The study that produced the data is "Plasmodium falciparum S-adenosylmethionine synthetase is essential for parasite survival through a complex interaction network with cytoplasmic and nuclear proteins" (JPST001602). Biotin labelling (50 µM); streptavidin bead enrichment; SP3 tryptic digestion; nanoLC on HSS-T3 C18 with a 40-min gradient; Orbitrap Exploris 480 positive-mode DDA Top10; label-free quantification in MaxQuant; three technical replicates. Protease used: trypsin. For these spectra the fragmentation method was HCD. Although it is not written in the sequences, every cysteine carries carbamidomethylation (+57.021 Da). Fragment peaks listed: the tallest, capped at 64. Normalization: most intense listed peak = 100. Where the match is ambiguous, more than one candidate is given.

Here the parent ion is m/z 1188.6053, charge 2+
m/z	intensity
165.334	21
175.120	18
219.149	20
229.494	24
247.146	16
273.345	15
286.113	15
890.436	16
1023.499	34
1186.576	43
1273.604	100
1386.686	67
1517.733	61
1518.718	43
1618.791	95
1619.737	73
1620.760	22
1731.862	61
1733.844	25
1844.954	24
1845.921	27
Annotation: 1273.604 is y10; 1618.791 is y13; 1386.686 is y11; 1731.862 is y14; 1517.733 is y12; 1186.576 is y9; 1023.499 is y8; 1844.954 is y15; 219.149 is a2; 175.120 is y1; 247.146 is b2; 286.113 is int GNN
Peptide call: FVGNNLLTMLSYSNEEYILR [0.99]
Modifications: none; Calculated monoisotopic mass: 2375.1831 Da; Error: +5.4 ppm; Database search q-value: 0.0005